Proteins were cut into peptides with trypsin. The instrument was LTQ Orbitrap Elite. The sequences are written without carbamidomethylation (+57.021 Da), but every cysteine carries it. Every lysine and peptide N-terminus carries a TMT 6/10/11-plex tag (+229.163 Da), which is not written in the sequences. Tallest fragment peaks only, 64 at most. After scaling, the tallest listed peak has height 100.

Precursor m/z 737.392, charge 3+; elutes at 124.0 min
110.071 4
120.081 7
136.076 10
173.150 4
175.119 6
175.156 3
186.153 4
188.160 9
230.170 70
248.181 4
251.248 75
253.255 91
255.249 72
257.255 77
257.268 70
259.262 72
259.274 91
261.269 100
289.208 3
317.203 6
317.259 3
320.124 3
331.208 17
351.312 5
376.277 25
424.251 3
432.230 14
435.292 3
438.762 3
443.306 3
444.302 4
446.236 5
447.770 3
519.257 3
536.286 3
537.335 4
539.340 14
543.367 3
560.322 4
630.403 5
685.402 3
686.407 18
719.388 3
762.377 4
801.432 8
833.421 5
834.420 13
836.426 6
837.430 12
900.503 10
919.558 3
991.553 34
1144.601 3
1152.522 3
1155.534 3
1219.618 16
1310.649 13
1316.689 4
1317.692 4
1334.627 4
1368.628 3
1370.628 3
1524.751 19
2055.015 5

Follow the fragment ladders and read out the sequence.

Precursor m/z 737.392, charge 3+, neutral mass 2209.154 Da.

y ladder (C-terminus first), start = water + proton (19.018):
y1 376.277: +357.259 = K(+229.16)
y2 539.340: +163.063 = Y
y3 686.407: +147.067 = F
y4 801.432: +115.025 = D
y5 900.503: +99.071 = V
y? 1219.618: +319.115 = an open gap
y? 1334.627: +115.009 = tentatively D
Mass difference, last y ion to MH+: 875.53 = an open gap

b series from the N-terminal end, starting value H+ (1.007):
b1 317.203: +316.196 = S with the terminal +229.16
b2 432.230: +115.027 = D
b3 519.257: +87.027 = S
b5 991.553: +472.296 = a gap that could be D + K(+229.16)
b? 1524.751: +533.198 = an open gap
Remainder from the last b ion to MH+ minus water: 667.40 = an open gap

Between the cleavages of b 519.257 and y 1334.627, by the precursor mass: 357.28 = K(+229.16)

What the steps support is SDSK{115.009}{319.115}VDFYK; they leave the rest open.

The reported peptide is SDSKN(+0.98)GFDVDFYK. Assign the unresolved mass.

N(+0.98) weighs 115.027, for the gap of 115.009.
GFD weighs 319.117, for the gap of 319.115.
Calculated mass 2209.151 Da; observed 2209.154 Da.

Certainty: near certain, 99%
Fragment annotation: y1 (376.28), y2 (539.34), y3 (686.41), y4 (801.43), y5 (900.50), y8 (1219.62), y9 (1334.63), b1 (317.20), b2 (432.23), b3 (519.26), b4²⁺ (438.76), b5 (991.55), b8 (1310.65), b10 (1524.75), b11²⁺ (836.43), y7-H2O (1144.60), a1 (289.21), imm F (120.08), imm Y (136.08), whole tag (230.17)